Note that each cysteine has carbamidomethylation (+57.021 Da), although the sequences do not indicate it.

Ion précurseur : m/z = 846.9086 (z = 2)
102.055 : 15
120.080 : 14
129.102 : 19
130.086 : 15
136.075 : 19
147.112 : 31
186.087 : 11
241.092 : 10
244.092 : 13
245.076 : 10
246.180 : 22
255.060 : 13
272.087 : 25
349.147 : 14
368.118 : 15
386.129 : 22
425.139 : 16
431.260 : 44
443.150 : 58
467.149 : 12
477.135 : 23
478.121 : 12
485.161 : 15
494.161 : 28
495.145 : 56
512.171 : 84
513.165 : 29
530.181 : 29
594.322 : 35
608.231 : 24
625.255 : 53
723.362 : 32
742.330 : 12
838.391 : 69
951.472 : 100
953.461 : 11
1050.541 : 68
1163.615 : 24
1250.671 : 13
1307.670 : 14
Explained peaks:
- y1 +K, 147.11
- y2 +V, 246.18
- y4 +GQ, 431.26
- y5 +Y, 594.32
- y6 +E, 723.36
- y7 +D, 838.39
- y8 +L, 951.47
- y9 +V, 1050.54
- y10 +L, 1163.62
- y12 +GS, 1307.67
- b2 +(fo)-NE, 272.09
- b3 +N, 386.13
- b4 +G, 443.15
- b5 +S, 530.18
- b7 +LV, 742.33
- y1-H2O, 129.10
- y1-NH3, 130.09
- b2-NH3, 255.06
- b3-H2O, 368.12
- b4-H2O, 425.14
- b5-H2O, 512.17
- b6-H2O, 625.26
- a2, 244.09
- internal GQ, 186.09
- internal DE, 245.08
- internal YGQ, 349.15
- imm(E), 102.06
- imm(Y), 136.08
Best candidate: (fo)-NENGSLVLDEYGQVK
Match confidence: 80%
Close rivals: something unlisted - 20%
Neutral mass: 1691.803 Da

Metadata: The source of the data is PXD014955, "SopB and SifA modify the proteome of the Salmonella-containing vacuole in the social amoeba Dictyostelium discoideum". The study covers Dictyostelium discoideum and Salmonella enterica subsp. enterica serovar Typhimurium str. 14028S. Recorded for this sample: fraction: gel slice 3. The peptides result from digestion with trypsin. Note that the data were acquired on Q Exactive with HCD fragmentation.